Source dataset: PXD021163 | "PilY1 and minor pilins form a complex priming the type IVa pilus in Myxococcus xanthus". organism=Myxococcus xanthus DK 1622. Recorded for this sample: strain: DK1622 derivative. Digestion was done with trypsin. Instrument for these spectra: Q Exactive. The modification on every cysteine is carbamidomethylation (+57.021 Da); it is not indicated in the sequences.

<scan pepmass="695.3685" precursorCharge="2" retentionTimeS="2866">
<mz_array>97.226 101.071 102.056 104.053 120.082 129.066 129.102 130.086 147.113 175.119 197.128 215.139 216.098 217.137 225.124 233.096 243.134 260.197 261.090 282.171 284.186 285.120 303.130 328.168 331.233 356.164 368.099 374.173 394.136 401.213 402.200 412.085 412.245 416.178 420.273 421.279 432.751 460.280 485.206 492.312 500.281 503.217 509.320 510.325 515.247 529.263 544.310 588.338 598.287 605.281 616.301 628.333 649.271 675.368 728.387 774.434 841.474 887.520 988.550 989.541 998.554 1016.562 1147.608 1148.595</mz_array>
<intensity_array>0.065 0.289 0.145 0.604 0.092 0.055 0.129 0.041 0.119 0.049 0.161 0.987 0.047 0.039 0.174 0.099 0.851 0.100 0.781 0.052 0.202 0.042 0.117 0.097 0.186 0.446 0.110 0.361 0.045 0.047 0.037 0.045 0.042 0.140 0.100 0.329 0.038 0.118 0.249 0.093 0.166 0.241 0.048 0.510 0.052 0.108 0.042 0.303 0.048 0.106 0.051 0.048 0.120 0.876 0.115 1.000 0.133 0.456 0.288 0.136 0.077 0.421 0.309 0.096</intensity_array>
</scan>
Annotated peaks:
m/z 101.071: GA-CO internal
m/z 102.056: a1
m/z 104.053: immonium M
m/z 129.066: GA internal
m/z 129.102: y1-H2O
m/z 130.086: y1-NH3
m/z 147.113: y1
m/z 215.139: a2
m/z 216.098: SGA internal
m/z 225.124: b2-H2O
m/z 233.096: ME-CO internal
m/z 243.134: b2
m/z 260.197: y2
m/z 261.090: ME internal
m/z 331.233: y3
m/z 356.164: b3-H2O
m/z 374.173: b3
m/z 460.280: y4
m/z 485.206: b4-H2O
m/z 503.217: b4
m/z 588.338: y6
m/z 598.287: b5-H2O
m/z 616.301: b5
m/z 675.368: y7
m/z 774.434: y8
m/z 887.520: y9
m/z 998.554: y10-H2O
m/z 1016.562: y10
m/z 1147.608: y11
Putative peptide: ELMEIVSGAEALK
Probability correct: 0.99
PTMs: none | Chemical formula: C60H104N14O21S | Explained intensity: 71% | Bond coverage: 10 of 12 | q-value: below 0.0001 | Taxon: Myxococcus xanthus | Residues whose order the peaks leave open: E1-L2, G8-A9